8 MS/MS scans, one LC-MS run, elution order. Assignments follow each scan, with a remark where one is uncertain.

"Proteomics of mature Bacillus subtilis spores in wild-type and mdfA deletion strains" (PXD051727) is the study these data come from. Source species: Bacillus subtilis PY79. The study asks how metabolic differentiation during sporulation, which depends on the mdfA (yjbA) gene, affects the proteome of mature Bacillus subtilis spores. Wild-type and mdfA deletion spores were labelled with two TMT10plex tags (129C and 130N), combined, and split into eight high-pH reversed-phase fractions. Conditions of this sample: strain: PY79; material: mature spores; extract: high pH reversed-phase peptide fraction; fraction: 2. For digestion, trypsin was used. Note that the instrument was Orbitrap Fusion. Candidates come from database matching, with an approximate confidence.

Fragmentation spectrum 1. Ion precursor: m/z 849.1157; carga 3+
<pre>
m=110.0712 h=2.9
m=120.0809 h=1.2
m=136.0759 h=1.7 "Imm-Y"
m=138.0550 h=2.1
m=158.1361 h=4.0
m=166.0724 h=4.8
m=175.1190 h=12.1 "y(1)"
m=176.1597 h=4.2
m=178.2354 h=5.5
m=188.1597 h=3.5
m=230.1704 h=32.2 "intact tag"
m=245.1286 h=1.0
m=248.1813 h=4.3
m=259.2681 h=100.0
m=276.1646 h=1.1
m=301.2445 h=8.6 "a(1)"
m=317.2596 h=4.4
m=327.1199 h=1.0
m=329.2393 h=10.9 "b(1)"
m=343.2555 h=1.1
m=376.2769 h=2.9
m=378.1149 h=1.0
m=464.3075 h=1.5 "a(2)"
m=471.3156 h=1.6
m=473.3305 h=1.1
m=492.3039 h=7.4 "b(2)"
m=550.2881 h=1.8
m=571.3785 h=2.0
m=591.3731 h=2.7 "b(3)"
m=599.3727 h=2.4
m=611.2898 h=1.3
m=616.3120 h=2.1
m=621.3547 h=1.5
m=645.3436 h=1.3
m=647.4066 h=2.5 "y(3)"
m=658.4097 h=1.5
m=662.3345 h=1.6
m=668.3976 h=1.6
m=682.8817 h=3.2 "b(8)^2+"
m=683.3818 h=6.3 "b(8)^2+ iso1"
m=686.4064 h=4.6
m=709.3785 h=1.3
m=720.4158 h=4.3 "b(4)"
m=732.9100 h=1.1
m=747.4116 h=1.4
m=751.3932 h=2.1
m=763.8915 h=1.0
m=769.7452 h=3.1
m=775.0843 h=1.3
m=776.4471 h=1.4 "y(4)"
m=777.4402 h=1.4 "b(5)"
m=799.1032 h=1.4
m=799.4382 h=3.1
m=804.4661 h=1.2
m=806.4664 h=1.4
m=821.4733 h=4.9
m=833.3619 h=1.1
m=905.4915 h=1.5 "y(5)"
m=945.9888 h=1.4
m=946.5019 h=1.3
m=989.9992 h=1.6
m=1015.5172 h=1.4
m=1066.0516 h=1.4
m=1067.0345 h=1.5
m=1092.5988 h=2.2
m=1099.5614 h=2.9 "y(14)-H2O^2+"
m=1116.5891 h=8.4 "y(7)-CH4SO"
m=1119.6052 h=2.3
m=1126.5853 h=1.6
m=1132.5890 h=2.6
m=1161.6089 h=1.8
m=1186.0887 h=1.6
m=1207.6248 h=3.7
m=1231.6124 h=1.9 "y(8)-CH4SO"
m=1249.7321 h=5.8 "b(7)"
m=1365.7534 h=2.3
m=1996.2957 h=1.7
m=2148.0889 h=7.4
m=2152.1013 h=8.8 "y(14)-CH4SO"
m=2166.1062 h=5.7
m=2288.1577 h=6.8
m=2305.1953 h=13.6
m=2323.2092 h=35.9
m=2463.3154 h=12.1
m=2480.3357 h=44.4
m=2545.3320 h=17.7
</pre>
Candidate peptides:
1) (+229.16)-VYVEGK(+229.16)DDQM(+15.99)EEK(+229.16)DR as its M+1 isotope | 90%

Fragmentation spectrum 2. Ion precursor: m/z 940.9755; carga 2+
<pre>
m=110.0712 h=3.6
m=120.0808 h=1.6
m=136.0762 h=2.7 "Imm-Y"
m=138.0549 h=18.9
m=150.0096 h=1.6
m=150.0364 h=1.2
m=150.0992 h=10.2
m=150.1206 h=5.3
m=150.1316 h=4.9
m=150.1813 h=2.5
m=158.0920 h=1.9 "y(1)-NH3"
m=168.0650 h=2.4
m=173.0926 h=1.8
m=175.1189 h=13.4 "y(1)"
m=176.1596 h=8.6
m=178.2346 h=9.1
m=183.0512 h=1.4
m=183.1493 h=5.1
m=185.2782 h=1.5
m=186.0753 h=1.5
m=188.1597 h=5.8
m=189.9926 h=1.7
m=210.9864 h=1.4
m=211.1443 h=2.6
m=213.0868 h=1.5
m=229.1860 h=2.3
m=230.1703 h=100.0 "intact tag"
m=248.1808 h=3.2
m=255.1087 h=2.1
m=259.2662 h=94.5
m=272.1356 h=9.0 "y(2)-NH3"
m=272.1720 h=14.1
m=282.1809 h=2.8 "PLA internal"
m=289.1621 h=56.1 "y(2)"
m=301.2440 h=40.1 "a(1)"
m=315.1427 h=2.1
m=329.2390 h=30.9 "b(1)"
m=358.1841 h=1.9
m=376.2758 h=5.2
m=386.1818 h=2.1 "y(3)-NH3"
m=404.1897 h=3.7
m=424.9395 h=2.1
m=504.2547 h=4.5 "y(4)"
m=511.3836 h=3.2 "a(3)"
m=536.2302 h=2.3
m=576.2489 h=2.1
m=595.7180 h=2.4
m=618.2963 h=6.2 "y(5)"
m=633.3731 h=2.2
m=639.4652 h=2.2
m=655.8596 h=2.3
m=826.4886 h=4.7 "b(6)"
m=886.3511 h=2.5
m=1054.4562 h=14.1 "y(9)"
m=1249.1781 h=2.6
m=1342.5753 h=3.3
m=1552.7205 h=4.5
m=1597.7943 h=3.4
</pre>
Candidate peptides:
1) (+229.16)-VPLATDGTYN(+0.98)NTNNR as its M+1 isotope | 35%
2) (+229.16)-VPLATDGTYNNTN(+0.98)NR as its M+1 isotope | 20%

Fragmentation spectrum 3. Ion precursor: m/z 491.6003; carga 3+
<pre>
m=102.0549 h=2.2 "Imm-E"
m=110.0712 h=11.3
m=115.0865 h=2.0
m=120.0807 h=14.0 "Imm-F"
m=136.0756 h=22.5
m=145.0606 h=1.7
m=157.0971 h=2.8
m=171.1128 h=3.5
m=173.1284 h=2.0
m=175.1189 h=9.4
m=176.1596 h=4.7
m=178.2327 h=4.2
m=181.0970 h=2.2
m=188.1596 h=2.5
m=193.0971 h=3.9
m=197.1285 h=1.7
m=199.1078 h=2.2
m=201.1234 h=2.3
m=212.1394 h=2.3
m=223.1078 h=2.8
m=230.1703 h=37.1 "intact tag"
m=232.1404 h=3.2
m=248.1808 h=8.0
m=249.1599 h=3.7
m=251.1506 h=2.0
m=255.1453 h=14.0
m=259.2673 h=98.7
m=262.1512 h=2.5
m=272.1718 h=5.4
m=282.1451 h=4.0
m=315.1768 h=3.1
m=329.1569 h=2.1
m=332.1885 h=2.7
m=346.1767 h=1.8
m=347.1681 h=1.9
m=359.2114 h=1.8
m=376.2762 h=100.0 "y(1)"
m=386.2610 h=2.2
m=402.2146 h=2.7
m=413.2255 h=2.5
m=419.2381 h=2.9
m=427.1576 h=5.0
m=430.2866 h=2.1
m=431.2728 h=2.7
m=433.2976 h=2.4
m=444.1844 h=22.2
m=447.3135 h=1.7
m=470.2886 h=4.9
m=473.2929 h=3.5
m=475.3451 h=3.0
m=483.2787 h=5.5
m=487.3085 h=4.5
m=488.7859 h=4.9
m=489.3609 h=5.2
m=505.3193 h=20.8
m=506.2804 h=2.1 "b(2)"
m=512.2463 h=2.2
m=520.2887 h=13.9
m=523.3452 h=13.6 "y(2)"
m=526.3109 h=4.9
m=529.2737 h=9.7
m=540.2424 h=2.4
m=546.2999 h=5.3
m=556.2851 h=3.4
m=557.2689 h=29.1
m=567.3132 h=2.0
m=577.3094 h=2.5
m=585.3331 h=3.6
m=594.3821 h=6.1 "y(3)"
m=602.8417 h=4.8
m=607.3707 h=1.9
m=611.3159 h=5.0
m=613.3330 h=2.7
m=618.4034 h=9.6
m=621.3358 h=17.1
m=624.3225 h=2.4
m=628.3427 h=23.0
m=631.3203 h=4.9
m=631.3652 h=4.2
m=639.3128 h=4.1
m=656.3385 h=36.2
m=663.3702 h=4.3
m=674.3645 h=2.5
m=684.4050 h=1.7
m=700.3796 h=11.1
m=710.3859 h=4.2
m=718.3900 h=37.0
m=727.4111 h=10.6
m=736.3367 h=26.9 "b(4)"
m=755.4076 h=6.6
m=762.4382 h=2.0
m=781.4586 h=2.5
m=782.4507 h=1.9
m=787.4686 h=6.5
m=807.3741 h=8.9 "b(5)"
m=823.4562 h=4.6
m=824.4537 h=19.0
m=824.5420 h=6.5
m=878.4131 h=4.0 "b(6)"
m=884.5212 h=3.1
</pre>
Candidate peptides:
1) (+229.16)-FEDDAAAFK(+229.16) as its M+1 isotope | 99%

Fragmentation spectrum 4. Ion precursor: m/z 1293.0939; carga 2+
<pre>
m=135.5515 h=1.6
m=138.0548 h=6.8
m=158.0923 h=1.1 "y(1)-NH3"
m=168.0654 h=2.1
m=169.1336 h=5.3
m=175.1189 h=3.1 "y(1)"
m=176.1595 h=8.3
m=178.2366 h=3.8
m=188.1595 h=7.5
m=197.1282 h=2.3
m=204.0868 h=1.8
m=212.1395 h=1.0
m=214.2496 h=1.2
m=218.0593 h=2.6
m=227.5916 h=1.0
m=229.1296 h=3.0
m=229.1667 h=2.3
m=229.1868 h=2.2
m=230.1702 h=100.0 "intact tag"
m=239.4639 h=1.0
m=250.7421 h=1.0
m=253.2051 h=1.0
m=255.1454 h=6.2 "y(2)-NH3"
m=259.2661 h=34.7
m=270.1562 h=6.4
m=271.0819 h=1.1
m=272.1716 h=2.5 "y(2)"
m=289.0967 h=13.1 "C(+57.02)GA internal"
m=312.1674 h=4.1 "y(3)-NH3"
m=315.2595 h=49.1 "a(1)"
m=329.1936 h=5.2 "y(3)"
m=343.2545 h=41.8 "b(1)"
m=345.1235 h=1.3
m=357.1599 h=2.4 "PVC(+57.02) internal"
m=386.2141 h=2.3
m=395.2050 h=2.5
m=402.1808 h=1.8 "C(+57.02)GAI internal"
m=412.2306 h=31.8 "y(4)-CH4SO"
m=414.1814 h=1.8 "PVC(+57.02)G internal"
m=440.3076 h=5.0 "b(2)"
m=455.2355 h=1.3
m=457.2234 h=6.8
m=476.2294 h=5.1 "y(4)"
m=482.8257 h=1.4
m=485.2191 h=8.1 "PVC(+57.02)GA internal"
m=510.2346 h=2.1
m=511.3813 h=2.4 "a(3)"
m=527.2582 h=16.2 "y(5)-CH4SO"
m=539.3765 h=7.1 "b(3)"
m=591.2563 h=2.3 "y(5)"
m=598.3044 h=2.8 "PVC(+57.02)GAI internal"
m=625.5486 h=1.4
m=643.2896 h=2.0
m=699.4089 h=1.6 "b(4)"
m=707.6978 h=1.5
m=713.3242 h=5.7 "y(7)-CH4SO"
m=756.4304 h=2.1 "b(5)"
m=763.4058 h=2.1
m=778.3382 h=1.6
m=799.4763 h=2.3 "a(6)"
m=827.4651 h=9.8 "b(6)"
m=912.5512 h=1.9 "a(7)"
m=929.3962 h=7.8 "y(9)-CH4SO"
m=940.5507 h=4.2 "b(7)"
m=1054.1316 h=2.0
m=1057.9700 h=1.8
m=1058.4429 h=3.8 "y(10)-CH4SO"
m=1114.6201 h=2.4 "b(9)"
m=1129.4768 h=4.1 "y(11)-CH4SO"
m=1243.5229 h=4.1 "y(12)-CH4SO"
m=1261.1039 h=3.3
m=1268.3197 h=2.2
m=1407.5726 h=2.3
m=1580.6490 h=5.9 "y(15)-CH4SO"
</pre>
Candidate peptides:
1) (+229.16)-IPVC(+57.02)GAISSYNAESEADDM(+15.99)GPR as its M+1 isotope | 85%
2) (+229.16)-IPVC(+57.02)GAISSYN(+0.98)AESEADDM(+15.99)GPR | 15%
The extra dalton could be deamidation or an isotope peak.

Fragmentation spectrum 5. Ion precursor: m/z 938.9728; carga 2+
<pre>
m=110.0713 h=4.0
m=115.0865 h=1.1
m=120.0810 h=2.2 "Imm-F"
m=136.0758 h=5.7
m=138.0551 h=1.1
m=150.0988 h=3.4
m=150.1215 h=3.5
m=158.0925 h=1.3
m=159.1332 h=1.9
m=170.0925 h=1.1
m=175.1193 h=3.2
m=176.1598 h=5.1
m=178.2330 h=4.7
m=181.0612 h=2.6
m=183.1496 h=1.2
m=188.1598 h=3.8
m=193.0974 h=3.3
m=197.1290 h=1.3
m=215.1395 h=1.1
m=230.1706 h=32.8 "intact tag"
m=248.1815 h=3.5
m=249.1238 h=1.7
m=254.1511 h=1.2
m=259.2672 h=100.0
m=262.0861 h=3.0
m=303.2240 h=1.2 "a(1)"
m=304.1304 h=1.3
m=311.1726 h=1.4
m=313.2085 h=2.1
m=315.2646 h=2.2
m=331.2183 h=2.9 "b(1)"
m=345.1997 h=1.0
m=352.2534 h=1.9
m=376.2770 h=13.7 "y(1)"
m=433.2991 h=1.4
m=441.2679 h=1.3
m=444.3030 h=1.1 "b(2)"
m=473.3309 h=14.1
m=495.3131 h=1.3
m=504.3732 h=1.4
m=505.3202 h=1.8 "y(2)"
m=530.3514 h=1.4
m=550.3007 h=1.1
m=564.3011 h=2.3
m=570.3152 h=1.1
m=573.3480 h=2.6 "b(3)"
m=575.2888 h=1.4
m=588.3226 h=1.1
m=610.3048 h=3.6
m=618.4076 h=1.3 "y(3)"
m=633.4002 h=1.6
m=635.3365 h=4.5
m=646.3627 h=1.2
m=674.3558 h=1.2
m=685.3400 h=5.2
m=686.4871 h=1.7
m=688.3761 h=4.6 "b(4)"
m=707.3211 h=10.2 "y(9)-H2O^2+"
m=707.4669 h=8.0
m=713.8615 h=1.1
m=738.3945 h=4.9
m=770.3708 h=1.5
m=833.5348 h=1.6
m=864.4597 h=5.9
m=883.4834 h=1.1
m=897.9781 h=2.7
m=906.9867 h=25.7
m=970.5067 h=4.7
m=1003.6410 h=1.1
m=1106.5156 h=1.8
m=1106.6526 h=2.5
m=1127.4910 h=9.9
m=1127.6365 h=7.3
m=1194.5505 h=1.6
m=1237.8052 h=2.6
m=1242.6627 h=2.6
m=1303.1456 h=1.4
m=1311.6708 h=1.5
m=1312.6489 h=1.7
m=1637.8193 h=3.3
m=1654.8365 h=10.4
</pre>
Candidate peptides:
1) (+229.16)-TLEDM(+15.99)C(+57.02)FDIEK(+229.16) as its M+2 isotope | 85%

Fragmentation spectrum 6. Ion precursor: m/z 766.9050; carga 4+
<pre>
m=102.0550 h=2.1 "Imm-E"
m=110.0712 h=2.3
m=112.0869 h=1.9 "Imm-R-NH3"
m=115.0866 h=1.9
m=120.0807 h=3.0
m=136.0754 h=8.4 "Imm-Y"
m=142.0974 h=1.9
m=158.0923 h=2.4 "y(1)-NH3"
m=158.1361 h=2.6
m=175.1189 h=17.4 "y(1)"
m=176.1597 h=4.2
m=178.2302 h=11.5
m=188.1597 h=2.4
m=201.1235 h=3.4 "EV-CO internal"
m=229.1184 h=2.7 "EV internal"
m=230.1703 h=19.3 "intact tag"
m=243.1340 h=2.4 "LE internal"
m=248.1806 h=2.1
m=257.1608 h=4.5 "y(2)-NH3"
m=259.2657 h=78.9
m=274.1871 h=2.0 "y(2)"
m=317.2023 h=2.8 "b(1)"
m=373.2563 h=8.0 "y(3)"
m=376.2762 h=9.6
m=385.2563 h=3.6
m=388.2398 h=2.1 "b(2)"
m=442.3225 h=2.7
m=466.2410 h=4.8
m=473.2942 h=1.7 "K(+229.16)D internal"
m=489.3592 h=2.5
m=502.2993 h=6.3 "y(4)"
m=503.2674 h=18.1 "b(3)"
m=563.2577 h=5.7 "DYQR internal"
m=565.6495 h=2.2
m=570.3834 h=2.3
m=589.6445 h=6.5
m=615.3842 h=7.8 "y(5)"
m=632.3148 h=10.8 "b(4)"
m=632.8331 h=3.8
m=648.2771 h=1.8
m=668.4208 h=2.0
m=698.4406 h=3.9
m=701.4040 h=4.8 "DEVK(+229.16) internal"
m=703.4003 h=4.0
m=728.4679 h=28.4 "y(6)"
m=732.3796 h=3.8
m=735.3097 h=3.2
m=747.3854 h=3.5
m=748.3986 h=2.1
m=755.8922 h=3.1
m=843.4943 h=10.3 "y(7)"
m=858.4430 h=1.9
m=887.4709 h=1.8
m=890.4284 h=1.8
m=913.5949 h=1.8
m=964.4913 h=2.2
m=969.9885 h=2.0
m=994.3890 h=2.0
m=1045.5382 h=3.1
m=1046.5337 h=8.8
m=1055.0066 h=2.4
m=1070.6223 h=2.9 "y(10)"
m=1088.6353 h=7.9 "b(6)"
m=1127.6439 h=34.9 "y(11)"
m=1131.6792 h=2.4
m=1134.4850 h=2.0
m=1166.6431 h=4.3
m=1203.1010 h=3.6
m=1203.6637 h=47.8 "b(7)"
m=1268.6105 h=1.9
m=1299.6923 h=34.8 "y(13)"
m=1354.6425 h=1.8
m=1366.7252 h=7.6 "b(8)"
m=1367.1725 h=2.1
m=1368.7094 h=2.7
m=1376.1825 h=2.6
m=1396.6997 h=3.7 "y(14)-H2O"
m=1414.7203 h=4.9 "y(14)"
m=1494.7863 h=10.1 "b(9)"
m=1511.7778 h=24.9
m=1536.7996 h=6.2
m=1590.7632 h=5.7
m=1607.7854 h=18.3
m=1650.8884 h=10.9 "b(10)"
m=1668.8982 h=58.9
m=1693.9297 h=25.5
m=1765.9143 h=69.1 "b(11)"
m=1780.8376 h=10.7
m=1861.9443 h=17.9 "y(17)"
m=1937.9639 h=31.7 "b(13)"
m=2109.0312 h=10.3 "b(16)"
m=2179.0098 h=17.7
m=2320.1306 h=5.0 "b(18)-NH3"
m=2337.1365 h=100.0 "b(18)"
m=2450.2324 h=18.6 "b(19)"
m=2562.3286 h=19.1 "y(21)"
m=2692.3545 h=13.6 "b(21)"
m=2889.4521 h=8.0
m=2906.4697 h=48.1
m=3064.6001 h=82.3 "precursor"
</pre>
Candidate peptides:
1) (+229.16)-SADEVK(+229.16)DYQRN(+0.98)GDGGGIDLLEVVR | 99%

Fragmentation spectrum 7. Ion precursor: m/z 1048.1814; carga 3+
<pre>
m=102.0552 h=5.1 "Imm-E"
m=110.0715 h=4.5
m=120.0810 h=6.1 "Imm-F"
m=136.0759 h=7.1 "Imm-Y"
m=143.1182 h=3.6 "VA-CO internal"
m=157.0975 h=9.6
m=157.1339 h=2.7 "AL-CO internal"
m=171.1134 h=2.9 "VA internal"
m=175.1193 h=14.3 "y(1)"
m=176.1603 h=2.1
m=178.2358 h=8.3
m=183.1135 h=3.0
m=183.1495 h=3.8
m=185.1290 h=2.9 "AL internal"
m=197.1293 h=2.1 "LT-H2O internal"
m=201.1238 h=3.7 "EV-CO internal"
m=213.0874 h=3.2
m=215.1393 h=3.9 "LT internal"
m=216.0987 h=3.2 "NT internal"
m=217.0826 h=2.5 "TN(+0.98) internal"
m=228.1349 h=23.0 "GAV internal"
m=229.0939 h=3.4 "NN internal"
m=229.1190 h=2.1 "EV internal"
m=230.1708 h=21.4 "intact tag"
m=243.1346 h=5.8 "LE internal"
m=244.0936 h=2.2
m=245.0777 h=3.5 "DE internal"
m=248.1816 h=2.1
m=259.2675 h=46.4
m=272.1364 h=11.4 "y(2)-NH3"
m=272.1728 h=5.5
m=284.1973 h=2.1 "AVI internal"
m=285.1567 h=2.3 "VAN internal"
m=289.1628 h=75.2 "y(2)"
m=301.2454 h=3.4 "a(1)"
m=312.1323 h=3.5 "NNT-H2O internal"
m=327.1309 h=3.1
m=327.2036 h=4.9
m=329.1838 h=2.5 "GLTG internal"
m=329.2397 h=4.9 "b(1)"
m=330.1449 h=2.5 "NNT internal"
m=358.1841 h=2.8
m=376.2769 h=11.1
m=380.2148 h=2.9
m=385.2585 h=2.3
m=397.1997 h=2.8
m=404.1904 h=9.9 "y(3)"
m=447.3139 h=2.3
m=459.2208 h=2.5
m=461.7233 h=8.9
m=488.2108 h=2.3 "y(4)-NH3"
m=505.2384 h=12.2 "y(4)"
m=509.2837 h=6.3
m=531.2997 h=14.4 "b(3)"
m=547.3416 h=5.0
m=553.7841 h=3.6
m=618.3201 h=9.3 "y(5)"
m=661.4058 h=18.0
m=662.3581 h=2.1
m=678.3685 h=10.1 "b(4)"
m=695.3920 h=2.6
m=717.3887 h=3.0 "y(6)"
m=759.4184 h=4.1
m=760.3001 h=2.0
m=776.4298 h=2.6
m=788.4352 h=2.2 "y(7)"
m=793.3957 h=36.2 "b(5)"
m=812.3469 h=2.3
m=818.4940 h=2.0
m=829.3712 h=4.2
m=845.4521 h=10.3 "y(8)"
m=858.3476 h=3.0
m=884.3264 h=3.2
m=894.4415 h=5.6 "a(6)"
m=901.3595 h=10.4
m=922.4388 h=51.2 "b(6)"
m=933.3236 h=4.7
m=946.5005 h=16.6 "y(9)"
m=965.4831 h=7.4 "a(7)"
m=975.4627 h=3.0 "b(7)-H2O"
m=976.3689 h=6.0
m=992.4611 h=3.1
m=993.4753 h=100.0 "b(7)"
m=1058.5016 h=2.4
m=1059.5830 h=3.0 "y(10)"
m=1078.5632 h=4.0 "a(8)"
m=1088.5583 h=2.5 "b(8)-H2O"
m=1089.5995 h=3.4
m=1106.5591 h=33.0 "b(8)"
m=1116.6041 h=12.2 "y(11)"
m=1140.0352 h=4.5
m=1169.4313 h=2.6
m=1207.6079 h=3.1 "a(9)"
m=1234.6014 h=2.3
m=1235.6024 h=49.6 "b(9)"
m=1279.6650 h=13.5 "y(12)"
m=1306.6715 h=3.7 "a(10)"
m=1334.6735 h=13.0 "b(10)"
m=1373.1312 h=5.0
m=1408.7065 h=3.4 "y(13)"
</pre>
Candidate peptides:
1) (+229.16)-VSDFDEALEVANNTEYGLTGAVITN(+0.98)NR | 98%

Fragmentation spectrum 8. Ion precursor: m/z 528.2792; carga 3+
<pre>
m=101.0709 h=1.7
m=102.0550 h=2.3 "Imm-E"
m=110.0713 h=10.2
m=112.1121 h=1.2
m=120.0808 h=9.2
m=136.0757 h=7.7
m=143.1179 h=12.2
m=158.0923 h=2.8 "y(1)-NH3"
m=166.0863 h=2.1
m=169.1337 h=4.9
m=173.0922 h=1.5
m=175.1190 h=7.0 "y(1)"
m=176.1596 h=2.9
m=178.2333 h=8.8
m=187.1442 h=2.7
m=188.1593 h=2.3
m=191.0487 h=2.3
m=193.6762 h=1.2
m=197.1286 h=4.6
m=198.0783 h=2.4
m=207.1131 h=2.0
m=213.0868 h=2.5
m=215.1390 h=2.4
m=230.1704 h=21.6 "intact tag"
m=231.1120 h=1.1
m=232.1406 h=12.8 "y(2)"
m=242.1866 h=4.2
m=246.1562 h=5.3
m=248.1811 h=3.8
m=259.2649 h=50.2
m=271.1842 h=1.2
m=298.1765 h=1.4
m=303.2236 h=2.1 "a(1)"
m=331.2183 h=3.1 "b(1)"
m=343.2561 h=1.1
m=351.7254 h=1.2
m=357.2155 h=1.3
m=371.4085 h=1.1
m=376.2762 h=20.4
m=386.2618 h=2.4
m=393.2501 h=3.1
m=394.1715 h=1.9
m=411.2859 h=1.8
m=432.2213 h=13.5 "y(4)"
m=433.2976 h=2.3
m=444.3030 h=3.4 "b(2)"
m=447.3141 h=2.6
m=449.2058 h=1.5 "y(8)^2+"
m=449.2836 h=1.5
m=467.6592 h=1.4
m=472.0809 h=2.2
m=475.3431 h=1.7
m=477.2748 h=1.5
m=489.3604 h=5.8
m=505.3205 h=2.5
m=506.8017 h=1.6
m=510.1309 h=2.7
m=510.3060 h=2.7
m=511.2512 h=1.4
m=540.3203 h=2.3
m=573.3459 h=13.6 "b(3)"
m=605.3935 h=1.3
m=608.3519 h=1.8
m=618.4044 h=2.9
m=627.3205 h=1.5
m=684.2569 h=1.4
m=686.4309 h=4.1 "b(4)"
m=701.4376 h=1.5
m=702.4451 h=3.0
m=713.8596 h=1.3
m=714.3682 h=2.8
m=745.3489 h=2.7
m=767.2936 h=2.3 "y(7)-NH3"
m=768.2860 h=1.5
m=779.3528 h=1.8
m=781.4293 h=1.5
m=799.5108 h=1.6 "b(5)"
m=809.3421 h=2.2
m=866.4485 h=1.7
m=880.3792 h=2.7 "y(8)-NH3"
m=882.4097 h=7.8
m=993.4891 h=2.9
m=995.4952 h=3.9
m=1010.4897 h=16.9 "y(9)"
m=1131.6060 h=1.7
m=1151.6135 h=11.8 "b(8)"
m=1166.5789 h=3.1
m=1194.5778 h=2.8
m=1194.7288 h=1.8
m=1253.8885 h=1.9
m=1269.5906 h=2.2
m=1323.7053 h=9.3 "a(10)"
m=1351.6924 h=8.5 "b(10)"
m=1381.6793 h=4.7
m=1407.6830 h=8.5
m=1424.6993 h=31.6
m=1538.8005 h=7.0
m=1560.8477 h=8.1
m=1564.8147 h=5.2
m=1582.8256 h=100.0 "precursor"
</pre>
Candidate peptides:
1) (+229.16)-TIEILNTDAEGR and a sodium ion in place of a proton (+21.982 Da), position not fixed by the fragments | 90%